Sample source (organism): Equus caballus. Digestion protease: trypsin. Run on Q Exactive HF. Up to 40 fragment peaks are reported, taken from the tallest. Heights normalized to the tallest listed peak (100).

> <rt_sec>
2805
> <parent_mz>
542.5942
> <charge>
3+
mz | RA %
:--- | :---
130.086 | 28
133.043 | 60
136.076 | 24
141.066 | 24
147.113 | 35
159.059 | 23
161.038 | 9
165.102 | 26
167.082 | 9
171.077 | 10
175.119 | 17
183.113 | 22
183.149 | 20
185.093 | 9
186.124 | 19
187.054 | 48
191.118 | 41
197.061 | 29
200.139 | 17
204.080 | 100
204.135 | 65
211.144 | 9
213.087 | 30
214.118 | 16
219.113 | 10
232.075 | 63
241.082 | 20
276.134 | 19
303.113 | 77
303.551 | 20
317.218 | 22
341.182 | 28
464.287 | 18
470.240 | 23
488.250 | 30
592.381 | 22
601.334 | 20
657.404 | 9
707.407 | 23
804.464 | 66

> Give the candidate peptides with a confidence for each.
C(+57.02)AAFQEDPDKFLGK
Match confidence: very strong, 99%

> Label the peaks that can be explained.
147.11 → y(1) +K
204.14 → y(2) +G
317.22 → y(3) +L
464.29 → y(4) +F
592.38 → y(5) +K
707.41 → y(6) +D
804.46 → y(7) +P
232.08 → b(2) +C(+57.02)A
303.11 → b(3) +A
130.09 → y(1)-NH3
186.12 → y(2)-H2O
133.04 → a(1)
204.08 → a(2)
185.09 → int(DP-CO)
191.12 → int(AF-CO)
213.09 → int(DP)
219.11 → int(AF)
276.13 → int(FQ)
341.18 → int(PDK)
488.25 → int(PDKF)
601.33 → int(PDKFL)

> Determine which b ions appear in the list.
b2 and b3.